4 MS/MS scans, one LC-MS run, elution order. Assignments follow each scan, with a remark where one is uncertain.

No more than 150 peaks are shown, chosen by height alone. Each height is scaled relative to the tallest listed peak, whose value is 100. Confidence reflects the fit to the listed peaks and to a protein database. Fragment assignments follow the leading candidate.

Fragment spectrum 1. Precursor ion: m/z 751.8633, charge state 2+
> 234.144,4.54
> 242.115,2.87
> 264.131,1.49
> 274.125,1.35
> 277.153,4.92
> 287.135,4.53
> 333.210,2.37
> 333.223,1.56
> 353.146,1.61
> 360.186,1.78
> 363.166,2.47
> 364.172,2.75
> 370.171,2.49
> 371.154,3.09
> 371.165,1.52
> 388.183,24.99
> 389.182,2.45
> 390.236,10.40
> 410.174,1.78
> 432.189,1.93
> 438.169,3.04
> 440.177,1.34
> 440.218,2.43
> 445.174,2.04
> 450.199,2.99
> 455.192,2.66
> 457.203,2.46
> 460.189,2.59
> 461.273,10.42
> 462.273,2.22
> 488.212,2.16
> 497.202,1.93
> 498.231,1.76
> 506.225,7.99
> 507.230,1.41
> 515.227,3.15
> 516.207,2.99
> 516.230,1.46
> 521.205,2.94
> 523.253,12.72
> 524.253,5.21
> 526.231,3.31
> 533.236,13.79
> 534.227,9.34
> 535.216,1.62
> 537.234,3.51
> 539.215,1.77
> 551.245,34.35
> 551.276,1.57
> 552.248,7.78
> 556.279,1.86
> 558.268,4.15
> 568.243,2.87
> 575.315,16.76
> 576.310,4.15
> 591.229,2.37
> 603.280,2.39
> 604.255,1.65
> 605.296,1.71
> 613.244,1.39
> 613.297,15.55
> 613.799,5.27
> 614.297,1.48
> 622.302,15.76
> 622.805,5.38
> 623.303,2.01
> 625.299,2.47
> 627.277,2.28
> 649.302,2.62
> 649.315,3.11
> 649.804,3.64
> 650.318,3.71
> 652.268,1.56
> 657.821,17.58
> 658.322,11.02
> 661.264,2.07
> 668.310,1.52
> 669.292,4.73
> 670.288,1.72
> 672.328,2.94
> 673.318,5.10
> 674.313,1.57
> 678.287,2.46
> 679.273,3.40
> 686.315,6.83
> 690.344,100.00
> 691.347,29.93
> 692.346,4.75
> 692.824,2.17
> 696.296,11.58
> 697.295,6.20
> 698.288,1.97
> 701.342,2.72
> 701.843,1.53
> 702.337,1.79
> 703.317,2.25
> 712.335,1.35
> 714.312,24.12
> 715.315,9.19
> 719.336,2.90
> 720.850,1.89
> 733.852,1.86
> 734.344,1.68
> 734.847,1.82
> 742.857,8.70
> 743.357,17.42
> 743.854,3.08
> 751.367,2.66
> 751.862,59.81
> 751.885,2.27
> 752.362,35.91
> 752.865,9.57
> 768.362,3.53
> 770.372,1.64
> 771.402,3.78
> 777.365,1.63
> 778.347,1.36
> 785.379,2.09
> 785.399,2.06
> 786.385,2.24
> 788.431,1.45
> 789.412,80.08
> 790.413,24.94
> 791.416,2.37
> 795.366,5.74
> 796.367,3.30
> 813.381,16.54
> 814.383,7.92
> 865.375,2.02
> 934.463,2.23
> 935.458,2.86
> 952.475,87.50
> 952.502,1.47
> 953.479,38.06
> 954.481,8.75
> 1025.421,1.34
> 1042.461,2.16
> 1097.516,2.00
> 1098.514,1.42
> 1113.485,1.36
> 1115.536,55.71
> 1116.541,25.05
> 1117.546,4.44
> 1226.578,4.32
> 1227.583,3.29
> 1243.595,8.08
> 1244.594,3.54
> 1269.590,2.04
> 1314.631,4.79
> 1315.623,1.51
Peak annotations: 234.144: y2, 333.210: y3, 390.236: y4, 461.273: y5, 575.315: y6, 690.344: y7, 789.412: y8, 952.475: y9, 1115.536: y10, 558.268: y10²⁺, 1243.595: y11, 622.302: y11²⁺, 1314.631: y12, 657.821: y12²⁺, 701.342: y13²⁺, 388.183: b4, 551.245: b5, 714.312: b6, 813.381: b7, 1042.461: b9, 1113.485: b10, 1269.590: b12, 672.328: y7-H2O, 673.318: y7-NH3, 771.402: y8-H2O, 934.463: y9-H2O, 935.458: y9-NH3, 1097.516: y10-H2O, 1226.578: y11-NH3, 613.297: y11-H2O²⁺, 649.302: y12-NH3²⁺, 692.824: y13-NH3²⁺, 242.115: b3-H2O, 370.171: b4-H2O, 371.154: b4-NH3, 533.236: b5-H2O, 534.227: b5-NH3, 696.296: b6-H2O, 795.366: b7-H2O, 1025.421: b9-NH3, 360.186: a4, 523.253: a5, 686.315: a6, 785.379: a7, 742.857: prec-H2O²⁺, 743.357: prec-NH3²⁺, 751.862: prec²⁺, 287.135: int(SAQ), 363.166: int(AQY), 450.199: int(SAQY), 455.192: int(QYY), 526.231: int(AQYY), 462.273: y5 isotope, 524.253: a5 isotope, 552.248: b5 isotope, 613.799: y11-H2O²⁺ isotope, 614.297: y11-H2O²⁺ 2nd isotope, 622.805: y11²⁺ isotope, 623.303: y11²⁺ 2nd isotope, 649.804: y12-NH3²⁺ isotope, 658.322: y12²⁺ isotope, 691.347: y7 isotope, 692.346: y7 2nd isotope, 697.295: b6-H2O isotope, 701.843: y13²⁺ isotope, 715.315: b6 isotope, 743.854: prec-NH3²⁺ isotope, 752.362: prec²⁺ isotope, 752.865: prec²⁺ 2nd isotope, 790.413: y8 isotope, 791.416: y8 2nd isotope, 796.367: b7-H2O isotope, 814.383: b7 isotope, 953.479: y9 isotope, 954.481: y9 2nd isotope, 1098.514: y10-H2O isotope, 1116.541: y10 isotope, 1117.546: y10 2nd isotope, 1227.583: y11-NH3 isotope, 1244.594: y11 isotope
Possible peptides:
  TSAQYYVN[Deamidated]NAGVSK, moderate
  TSAQYYVNN[Deamidated]AGVSK, very weak
Same sequence; the site is what is uncertain.

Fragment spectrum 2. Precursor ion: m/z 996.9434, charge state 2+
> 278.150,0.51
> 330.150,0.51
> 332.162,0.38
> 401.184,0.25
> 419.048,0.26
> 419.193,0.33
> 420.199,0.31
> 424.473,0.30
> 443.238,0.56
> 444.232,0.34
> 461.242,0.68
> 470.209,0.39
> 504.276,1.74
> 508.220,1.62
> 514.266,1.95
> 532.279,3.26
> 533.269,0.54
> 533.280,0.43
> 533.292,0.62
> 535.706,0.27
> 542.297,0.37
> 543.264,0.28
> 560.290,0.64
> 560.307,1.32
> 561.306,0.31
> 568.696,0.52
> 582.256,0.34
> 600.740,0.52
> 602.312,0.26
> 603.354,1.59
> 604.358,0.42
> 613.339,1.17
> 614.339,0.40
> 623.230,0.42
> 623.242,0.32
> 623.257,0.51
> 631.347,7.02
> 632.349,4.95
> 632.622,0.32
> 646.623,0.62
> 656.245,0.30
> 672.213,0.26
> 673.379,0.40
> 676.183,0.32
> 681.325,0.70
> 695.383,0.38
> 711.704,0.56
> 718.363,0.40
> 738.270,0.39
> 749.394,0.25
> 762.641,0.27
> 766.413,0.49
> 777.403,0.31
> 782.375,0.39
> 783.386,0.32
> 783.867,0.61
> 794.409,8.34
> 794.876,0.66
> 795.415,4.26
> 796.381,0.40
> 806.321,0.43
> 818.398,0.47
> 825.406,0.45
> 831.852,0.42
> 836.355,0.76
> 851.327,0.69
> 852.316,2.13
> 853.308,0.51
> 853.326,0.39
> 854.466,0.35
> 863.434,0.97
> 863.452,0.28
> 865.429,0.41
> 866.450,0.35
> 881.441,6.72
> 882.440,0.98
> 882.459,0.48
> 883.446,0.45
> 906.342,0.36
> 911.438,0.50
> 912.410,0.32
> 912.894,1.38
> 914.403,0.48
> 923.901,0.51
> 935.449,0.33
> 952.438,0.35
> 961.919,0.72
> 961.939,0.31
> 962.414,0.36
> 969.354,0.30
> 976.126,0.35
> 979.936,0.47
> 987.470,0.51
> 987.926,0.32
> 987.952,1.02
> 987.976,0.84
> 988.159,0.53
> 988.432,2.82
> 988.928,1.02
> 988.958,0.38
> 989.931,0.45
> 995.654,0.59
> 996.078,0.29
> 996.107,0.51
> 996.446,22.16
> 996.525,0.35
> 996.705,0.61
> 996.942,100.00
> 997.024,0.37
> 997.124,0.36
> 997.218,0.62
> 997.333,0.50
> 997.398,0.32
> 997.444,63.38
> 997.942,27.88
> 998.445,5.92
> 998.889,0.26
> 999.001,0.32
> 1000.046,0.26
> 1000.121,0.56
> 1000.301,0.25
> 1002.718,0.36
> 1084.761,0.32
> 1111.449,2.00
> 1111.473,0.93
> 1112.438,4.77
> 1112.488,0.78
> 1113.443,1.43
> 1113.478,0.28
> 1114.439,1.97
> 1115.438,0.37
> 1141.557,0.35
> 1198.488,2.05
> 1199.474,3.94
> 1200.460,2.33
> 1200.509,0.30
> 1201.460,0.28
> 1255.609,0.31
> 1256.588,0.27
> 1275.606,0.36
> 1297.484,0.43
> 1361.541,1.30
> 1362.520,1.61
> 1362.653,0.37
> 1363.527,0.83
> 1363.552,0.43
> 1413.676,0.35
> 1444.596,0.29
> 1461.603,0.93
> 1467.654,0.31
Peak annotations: 508.220: y4, 623.242: y5, 738.270: y6, 852.316: y7, 1112.438: y9, 1199.474: y10, 1362.520: y11, 1461.603: y12, 912.894: y15²⁺, 332.162: b3, 419.193: b4, 532.279: b5, 631.347: b6, 794.409: b7, 881.441: b8, 1141.557: b10, 1255.609: b11, 401.184: b4-H2O, 514.266: b5-H2O, 613.339: b6-H2O, 863.434: b8-H2O, 1467.654: b13-H2O, 603.354: a6, 766.413: a7, 987.926: prec-H2O²⁺, 988.432: prec-NH3²⁺, 996.942: prec²⁺, 461.242: int(PYSI), 560.307: int(PYSIV), 533.280: b5 isotope, 561.306: int(PYSIV) isotope, 604.358: a6 isotope, 614.339: b6-H2O isotope, 632.349: b6 isotope, 795.415: b7 isotope, 853.326: y7 isotope, 882.440: b8 isotope, 883.446: b8 2nd isotope, 988.928: prec-NH3²⁺ isotope, 1113.443: y9 isotope, 1114.439: y9 2nd isotope, 1115.438: y9 3rd isotope, 1363.527: y11 isotope
Possible peptides:
  APYSIVYSPYNN[Deamidated]DNSC[Carbamidomethyl]K, strong
Chemical formula: C87H125N21O31S
Order not fixed by the main ion series: A1-P2, P9-Y10, N14-K17

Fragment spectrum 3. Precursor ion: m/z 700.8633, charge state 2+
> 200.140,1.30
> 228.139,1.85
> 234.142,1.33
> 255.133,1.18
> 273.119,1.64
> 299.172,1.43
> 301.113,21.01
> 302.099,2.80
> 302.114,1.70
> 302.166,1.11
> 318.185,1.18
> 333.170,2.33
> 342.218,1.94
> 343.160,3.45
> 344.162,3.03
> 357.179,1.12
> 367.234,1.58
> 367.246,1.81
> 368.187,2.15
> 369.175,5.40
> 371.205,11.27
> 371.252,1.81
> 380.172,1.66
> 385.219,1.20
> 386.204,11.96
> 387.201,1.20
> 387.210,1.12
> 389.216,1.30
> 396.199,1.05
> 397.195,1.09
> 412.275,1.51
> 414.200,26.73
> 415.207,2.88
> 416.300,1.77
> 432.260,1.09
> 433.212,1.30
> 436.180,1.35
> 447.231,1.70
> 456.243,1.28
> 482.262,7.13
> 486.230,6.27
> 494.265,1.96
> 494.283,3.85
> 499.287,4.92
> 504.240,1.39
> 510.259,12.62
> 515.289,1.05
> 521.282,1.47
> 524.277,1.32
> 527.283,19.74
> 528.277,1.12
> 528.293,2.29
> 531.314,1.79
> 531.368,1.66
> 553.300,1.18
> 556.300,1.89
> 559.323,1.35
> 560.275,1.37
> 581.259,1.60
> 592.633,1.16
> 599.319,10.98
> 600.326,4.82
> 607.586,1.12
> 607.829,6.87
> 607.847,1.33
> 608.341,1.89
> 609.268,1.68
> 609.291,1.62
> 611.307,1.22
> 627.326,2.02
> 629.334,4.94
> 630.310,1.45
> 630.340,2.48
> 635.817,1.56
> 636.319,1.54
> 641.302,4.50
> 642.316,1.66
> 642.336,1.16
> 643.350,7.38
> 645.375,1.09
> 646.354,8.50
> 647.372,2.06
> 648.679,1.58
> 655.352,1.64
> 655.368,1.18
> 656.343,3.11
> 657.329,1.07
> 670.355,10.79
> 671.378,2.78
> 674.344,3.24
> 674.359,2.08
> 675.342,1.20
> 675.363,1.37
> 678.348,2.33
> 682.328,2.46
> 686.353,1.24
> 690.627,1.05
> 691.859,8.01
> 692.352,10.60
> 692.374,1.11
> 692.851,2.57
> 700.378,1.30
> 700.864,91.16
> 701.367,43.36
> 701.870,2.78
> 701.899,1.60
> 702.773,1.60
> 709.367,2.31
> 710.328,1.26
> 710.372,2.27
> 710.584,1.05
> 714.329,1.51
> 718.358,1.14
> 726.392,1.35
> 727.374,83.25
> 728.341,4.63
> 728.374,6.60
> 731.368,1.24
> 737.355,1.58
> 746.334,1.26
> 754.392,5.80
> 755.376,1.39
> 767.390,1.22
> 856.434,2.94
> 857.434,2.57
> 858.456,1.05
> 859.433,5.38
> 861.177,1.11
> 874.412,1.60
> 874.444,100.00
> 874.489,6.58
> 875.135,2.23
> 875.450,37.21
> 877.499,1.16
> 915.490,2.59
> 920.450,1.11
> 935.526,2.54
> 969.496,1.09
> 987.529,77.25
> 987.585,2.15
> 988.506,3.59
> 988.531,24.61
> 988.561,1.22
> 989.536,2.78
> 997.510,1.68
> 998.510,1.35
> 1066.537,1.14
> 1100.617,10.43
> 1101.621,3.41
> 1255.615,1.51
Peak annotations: 234.142: y2, 371.205: y3, 486.230: y4, 599.319: y5, 670.355: y6, 727.374: y7, 874.444: y8, 987.529: y9, 494.265: y9²⁺, 1100.617: y10, 607.829: y11²⁺, 643.350: y12²⁺, 301.113: b3, 414.200: b4, 527.283: b5, 674.344: b6, 731.368: b7, 915.490: b9, 709.367: y7-H2O, 856.434: y8-H2O, 510.259: b5-NH3, 656.343: b6-H2O, 657.329: b6-NH3, 273.119: a3, 386.204: a4, 499.287: a5, 646.354: a6, 691.859: prec-H2O²⁺, 692.352: prec-NH3²⁺, 700.864: prec²⁺, 299.172: int(ANI), 357.179: int(GAID), 389.216: int(LFGA), 302.114: b3 isotope, 387.210: a4 isotope, 415.207: b4 isotope, 600.326: y5 isotope, 675.342: b6 isotope, 692.851: prec-NH3²⁺ isotope, 701.367: prec²⁺ isotope, 701.870: prec²⁺ 2nd isotope, 728.374: y7 isotope, 857.434: y8-H2O isotope, 875.450: y8 isotope, 988.531: y9 isotope, 989.536: y9 2nd isotope, 1101.621: y10 isotope
Possible peptides:
  N[Deamidated]ANILFGAIDHSK, very strong
Chemical formula: C62H97N17O20
Order not fixed by the main ion series: S12-K13

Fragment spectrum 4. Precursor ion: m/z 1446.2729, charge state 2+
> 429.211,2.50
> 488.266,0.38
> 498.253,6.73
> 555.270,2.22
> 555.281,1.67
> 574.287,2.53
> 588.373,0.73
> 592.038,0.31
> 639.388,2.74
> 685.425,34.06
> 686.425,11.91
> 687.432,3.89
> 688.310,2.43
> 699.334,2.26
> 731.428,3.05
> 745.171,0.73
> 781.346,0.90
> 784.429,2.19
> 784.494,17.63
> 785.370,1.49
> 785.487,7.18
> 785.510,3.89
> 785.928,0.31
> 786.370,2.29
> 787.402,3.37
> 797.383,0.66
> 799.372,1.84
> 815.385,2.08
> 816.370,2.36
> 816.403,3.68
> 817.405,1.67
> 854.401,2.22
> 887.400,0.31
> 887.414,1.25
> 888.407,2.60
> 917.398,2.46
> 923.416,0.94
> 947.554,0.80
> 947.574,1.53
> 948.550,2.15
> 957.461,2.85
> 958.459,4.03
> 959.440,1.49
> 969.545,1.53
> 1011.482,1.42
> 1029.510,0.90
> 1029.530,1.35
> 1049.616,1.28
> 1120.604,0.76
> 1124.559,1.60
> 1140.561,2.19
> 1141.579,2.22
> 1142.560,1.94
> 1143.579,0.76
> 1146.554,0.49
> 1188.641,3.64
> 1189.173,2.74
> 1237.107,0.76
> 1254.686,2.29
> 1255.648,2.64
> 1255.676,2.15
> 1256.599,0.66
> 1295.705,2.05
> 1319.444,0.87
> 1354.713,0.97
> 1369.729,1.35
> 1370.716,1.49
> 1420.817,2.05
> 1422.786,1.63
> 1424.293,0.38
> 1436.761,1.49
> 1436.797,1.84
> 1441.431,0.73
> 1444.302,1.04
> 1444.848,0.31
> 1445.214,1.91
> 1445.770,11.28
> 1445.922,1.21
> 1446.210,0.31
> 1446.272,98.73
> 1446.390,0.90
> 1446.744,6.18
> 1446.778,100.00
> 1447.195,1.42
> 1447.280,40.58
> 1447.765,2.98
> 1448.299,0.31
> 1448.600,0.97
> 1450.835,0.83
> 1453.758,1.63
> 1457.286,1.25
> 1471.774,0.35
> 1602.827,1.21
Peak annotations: 588.373: y5, 685.425: y6, 784.494: y7, 947.554: y8, 1420.817: y13, 1188.641: y24²⁺, 1295.705: y26²⁺, 688.310: b7, 816.370: b9, 887.414: b10, 958.459: b11, 1142.560: b13, 1255.648: b14, 498.253: b5-H2O, 555.281: b6-H2O, 1011.482: b12-H2O, 1124.559: b13-H2O, 1446.272: prec²⁺, 686.425: y6 isotope, 687.432: y6 2nd isotope, 1446.778: prec²⁺ isotope, 1447.280: prec²⁺ 2nd isotope
Possible peptides:
  TEATLGN[Deamidated]GAAAALLDTGTTLTYVPTNLLK, strong
Chemical formula: C127H211N31O45
Order not fixed by the main ion series: T1-A3, T4-L5, G6-N7, G8-A9, A12-L13, D15-T16, G17-T21, T25-K29

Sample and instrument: Species in the dataset: Pichia kudriavzevii and Pichia kluyveri. Tryptic peptides (200 ng) separated on nanoElute C18 column with 20-min gradient; timsTOF Pro 2, DDA-PASEF, m/z 100–1700, label-free; identification with PEAKS. Experimental condition: material: cells from culture; treatment: mono-culture. Peptides were generated by digestion with trypsin. Data were collected on timsTOF Pro.